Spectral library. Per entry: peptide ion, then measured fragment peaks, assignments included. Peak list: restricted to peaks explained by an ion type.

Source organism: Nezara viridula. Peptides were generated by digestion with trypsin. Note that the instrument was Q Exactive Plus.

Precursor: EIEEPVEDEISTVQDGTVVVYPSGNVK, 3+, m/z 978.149
ion 201.122: 36 [internal IS]; ion 215.138: 268 [a2]; ion 225.123: 132 [b2-H2O]; ion 241.082: 51 [internal EE-H2O]; ion 243.133: 153 [b2]; ion 244.093: 45 [internal QD]; ion 259.091: 294 [internal EE]; ion 326.170: 141 [internal EPV];
ion 354.164: 168 [b3-H2O]; ion 372.176: 60 [b3]; ion 402.163: 35 [internal QDGT]; ion 417.246: 37 [y4]; ion 441.196: 114 [internal PVED]; ion 483.213: 118 [b4-H2O]; ion 501.222: 197 [b4]; ion 570.239: 110 [internal PVEDE];
ion 601.329: 999 [y6]; ion 683.320: 133 [internal PVEDEI]; ion 697.335: 66 [b6]; ion 764.391: 913 [y7]; ion 826.369: 57 [b7]; ion 863.466: 589 [y8]; ion 941.400: 53 [b8]; ion 962.526: 841 [y9];
ion 1061.599: 270 [y10]; ion 1070.454: 202 [b9]; ion 1183.536: 215 [b10]; ion 1219.652: 127 [y12]; ion 1334.695: 138 [y13]; ion 1353.599: 140 [b12-H2O]; ion 1452.657: 113 [b13-H2O]; ion 1462.763: 51 [y14];
ion 1470.678: 66 [b13]
Posterior probability: 99%

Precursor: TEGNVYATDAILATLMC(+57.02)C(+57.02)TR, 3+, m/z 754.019
ion 157.133: 33 [internal AI-CO]; ion 172.072: 20 [internal GN]; ion 175.118: 84 [y1]; ion 185.127: 21 [internal AI]; ion 203.103: 157 [a2]; ion 231.097: 155 [b2]; ion 270.108: 25 [b3-H2O]; ion 271.140: 18 [internal GNV];
ion 276.168: 30 [y2]; ion 288.118: 85 [b3]; ion 359.156: 25 [internal ATDA]; ion 364.137: 21 [y5^2]; ion 385.137: 28 [b4-NH3]; ion 402.162: 69 [b4]; ion 436.197: 115 [y3]; ion 451.181: 31 [internal YATD];
ion 473.235: 71 [a5]; ion 483.218: 22 [b5-H2O]; ion 484.204: 70 [b5-NH3]; ion 497.715: 38 [y8-H2O^2]; ion 501.230: 198 [b5]; ion 554.260: 25 [y9-H2O^2]; ion 579.201: 21 [y4-NH3]; ion 596.227: 519 [y4];
ion 646.285: 31 [b6-H2O]; ion 647.269: 26 [b6-NH3]; ion 664.289: 39 [b6]; ion 717.313: 25 [b7-H2O]; ion 718.310: 40 [b7-NH3]; ion 727.269: 999 [y5]; ion 735.326: 26 [b7]; ion 840.352: 443 [y6];
ion 933.397: 31 [b9-H2O]; ion 941.400: 581 [y7]; ion 951.403: 80 [b9]; ion 994.425: 110 [y8-H2O]; ion 1004.431: 99 [b10-H2O]; ion 1005.422: 95 [b10-NH3]; ion 1012.437: 549 [y8]; ion 1022.445: 320 [b10];
ion 1107.523: 135 [a11]; ion 1117.513: 82 [b11-H2O]; ion 1118.506: 113 [b11-NH3]; ion 1125.525: 246 [y9]; ion 1135.527: 315 [b11]; ion 1231.577: 25 [b12-NH3]
Posterior probability: 99%

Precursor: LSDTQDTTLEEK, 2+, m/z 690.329
ion 129.102: 78 [y1-H2O]; ion 147.112: 111 [y1]; ion 173.128: 609 [a2]; ion 189.087: 213 [internal DT-CO]; ion 201.123: 444 [b2]; ion 203.067: 63 [internal SD]; ion 217.081: 94 [internal DT]; ion 230.112: 67 [internal TQ];
ion 258.145: 131 [y2-H2O]; ion 276.156: 272 [y2]; ion 298.139: 131 [b3-H2O]; ion 316.150: 129 [b3]; ion 387.188: 218 [y3-H2O]; ion 405.200: 269 [y3]; ion 417.199: 87 [b4]; ion 482.229: 68 [y8^2];
ion 518.285: 197 [y4]; ion 532.763: 86 [y9^2]; ion 581.268: 219 [y10-H2O^2]; ion 619.332: 223 [y5]; ion 624.783: 75 [y11-H2O^2]; ion 681.325: 98 [prec-H2O^2]; ion 720.378: 523 [y6]; ion 817.386: 82 [y7-H2O];
ion 835.402: 999 [y7]; ion 946.439: 95 [y8-NH3]; ion 963.461: 525 [y8]; ion 1064.501: 511 [y9]; ion 1179.538: 688 [y10]; ion 1266.562: 499 [y11]
Posterior probability: 99%

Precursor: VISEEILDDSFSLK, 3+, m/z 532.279
ion 120.081: 619 [immonium F]; ion 129.102: 214 [y1-H2O]; ion 130.086: 61 [y1-NH3]; ion 147.113: 210 [y1]; ion 185.165: 345 [a2]; ion 213.160: 100 [b2]; ion 260.196: 84 [y2]; ion 346.124: 451 [internal SEE];
ion 347.231: 127 [y3]; ion 459.207: 242 [internal ISEE]; ion 540.270: 89 [b5-H2O]; ion 558.276: 387 [b5]; ion 581.329: 247 [y5]; ion 671.361: 64 [b6]; ion 696.358: 502 [y6]; ion 811.381: 999 [y7];
ion 924.459: 402 [y8]
Posterior probability: 99%

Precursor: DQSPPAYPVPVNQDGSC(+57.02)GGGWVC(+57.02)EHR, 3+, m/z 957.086
ion 226.082: 46 [b2-H2O]; ion 227.066: 78 [b2-NH3]; ion 244.092: 288 [b2]; ion 266.149: 105 [internal PPA]; ion 311.172: 27 [internal PVN]; ion 312.178: 105 [y2]; ion 313.114: 74 [b3-H2O]; ion 331.124: 96 [b3];
ion 332.161: 68 [internal PAY]; ion 353.183: 75 [internal SPPA]; ion 411.151: 45 [b4-NH3]; ion 429.212: 185 [internal PPAY]; ion 441.222: 24 [y3]; ion 528.284: 52 [internal PAYPV]; ion 554.258: 47 [internal PVNQD]; ion 596.272: 55 [b6];
ion 601.250: 206 [y4]; ion 609.253: 58 [y10^2]; ion 625.334: 321 [internal PPAYPV]; ion 681.273: 92 [y12^2]; ion 700.319: 121 [y5]; ion 741.323: 50 [b7-H2O]; ion 759.331: 163 [b7]; ion 847.046: 576 [y23^3];
ion 847.379: 999 [y23^3 13C]; ion 859.846: 73 [y15^2]; ion 943.429: 50 [y7]; ion 948.908: 26 [y17-H2O^2]; ion 949.395: 93 [y17-NH3^2]; ion 1000.444: 44 [y8]; ion 1047.457: 26 [y19-NH3^2]; ion 1047.959: 64 [y19-NH3^2 13C];
ion 1055.965: 531 [y19^2]; ion 1137.494: 108 [y20^2]; ion 1137.998: 181 [y20^2 13C]; ion 1173.015: 48 [y21^2]; ion 1221.541: 219 [y22^2]; ion 1270.074: 297 [y23^2]; ion 1313.584: 71 [y24^2]; ion 1314.080: 134 [y24^2 13C];
ion 1361.543: 175 [y12]; ion 1476.578: 91 [y13]; ion 1604.634: 26 [y14]; ion 1718.672: 27 [y15]; ion 1914.799: 137 [y17]; ion 2110.921: 27 [y19]; ion 2111.925: 46 [y19 13C]
Posterior probability: 99%